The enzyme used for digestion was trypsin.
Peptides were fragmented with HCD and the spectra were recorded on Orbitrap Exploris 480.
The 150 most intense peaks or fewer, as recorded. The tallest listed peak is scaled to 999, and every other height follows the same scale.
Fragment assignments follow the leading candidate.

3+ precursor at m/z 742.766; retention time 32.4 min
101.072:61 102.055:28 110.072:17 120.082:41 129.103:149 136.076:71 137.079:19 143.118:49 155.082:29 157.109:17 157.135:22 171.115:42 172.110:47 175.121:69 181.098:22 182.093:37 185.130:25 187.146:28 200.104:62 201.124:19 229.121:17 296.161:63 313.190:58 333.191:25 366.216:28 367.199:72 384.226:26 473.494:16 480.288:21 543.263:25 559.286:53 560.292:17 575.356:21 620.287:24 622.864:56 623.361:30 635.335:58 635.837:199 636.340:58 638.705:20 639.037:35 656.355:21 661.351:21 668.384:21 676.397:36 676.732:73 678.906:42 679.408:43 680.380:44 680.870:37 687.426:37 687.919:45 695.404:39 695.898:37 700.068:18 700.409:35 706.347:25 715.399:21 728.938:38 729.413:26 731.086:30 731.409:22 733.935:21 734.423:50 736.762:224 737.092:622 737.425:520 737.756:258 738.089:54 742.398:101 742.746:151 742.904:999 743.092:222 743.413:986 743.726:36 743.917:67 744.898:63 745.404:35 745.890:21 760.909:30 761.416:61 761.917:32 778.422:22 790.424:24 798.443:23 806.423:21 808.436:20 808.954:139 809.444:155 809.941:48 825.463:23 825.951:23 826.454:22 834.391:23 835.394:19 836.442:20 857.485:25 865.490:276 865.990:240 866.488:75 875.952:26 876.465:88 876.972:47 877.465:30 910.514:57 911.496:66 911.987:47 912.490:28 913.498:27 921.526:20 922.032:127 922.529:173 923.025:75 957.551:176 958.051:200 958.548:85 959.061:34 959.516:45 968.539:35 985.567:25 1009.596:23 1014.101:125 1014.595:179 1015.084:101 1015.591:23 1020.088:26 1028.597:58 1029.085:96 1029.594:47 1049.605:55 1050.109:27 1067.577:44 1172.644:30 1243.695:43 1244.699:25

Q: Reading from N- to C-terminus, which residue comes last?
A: The residue is arginine (R).

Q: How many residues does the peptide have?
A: It has 20 residues.

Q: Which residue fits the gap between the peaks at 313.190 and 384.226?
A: They sit 71.036 apart, and that matches alanine (A) (residue mass 71.037).

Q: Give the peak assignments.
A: a1 101.07 | Imm-E 102.06 | Imm-F 120.08 | int LG-CO 143.12 | y1-H2O 157.11 | int AL-CO 157.14 | int LG 171.12 | a2 172.11 | y1 175.12 | b2-H2O 182.09 | int AL 185.13 | b2 200.10 | b3-NH3 296.16 | b3 313.19 | y3 333.19 | b4-H2O 366.22 | b4-NH3 367.20 | b4 384.23 | b5-NH3 480.29 | y5 559.29 | y5 iso1 560.29 | y11(2+) 622.86 | y11(2+) iso1 623.36 | y17(3+) 638.71 | y17(3+) iso1 639.04 | y18(3+) 676.40 | y18(3+) iso1 676.73 | y12(2+) 680.38 | y6 706.35 | p-H2O(3+) 736.76 | p-NH3(3+) 737.09 | p-NH3(3+) iso1 737.43 | p-NH3(3+) iso2 737.76 | p-NH3(3+) iso3 738.09 | y13(2+) 744.90 | y13(2+) iso1 745.40 | y14(2+) 808.95 | y15(2+) 865.49 | y15(2+) iso1 865.99 | y15(2+) iso2 866.49 | y8 876.47 | y8 iso1 877.47 | y16(2+) 922.03 | y16(2+) iso1 922.53 | y16(2+) iso2 923.03 | y17(2+) 957.55 | y17(2+) iso1 958.05 | y17(2+) iso2 958.55 | y18(2+) 1014.10 | y18(2+) iso1 1014.60 | y19(2+) 1049.61 | y19(2+) iso1 1050.11

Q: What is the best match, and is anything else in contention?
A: QALAILKEDRVLGLFPEGTR, probability 99%